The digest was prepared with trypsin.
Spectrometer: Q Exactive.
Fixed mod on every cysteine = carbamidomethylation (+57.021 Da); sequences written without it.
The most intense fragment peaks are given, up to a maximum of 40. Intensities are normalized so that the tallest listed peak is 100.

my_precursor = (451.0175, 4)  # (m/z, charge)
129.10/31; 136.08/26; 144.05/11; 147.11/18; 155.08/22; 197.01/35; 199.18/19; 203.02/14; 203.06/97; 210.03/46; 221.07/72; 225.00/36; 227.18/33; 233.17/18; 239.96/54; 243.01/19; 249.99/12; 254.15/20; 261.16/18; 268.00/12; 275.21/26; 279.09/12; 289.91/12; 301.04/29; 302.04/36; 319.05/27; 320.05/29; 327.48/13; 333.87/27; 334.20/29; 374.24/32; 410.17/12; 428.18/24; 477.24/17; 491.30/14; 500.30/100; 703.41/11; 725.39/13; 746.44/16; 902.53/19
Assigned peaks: 147.11 = y1, 275.21 = y2, 746.44 = y6, 902.53 = y8, 500.30 = y9 2+, 333.87 = y9 3+, 227.18 = b2, 374.24 = b3, 703.41 = b6, 129.10 = y1-H2O, 491.30 = y9-H2O 2+, 199.18 = a2, 254.15 = internal-VPG, 477.24 = internal-FLTD, 334.20 = y9 3+ 13C
Call: LLFLTDVPGVLDKDKK
Confidence in the match: high
Close rivals: none found
Modifications: none; Formula: C84H141N19O24; Calculated monoisotopic mass: 1800.0397 Da; Explained intensity: 37%; Backbone bonds with an ion: 8 of 15; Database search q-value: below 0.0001; Observed mass: 1800.041 Da